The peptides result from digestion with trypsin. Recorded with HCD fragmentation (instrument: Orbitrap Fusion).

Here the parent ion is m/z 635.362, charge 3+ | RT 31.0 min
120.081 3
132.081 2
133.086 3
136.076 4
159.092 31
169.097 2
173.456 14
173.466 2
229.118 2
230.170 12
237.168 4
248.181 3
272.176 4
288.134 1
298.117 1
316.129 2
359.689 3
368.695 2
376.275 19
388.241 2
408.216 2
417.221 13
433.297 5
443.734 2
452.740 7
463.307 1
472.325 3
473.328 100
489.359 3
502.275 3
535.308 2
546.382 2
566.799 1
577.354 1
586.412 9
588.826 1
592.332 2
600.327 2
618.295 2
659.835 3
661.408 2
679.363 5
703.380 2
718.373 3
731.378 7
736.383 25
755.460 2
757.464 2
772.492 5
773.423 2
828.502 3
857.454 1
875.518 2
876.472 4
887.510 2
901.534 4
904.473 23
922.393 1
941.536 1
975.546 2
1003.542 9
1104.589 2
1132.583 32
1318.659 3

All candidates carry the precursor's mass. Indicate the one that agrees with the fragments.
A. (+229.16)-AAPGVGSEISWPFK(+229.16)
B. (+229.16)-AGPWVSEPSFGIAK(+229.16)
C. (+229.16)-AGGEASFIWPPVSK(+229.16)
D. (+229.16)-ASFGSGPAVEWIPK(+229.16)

The peptide is (+229.16)-ASFGSGPAVEWIPK(+229.16) (D). b and y ions matched in the spectrum: 1 for A, 1 for B, 2 for C and 15 for D.

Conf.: 0.99
Labelled peaks:
473.328 → y2
1132.583 → b10
159.092 → W immonium
736.383 → b6
904.473 → b8
376.275 → y1
230.170 → tag ion
1003.542 → b9
586.412 → y3
679.363 → b5
772.492 → y4
901.534 → y5
237.168 → y2 2+
876.472 → a8
120.081 → F immonium
1318.659 → b11
718.373 → b6-H2O
535.308 → b3
592.332 → b4
1104.589 → a10
316.129 → int EW
229.118 → int VE
975.546 → a9
388.241 → b2
169.097 → int PA
755.460 → y4-NH3
298.117 → int EW-H2O
288.134 → int EW-CO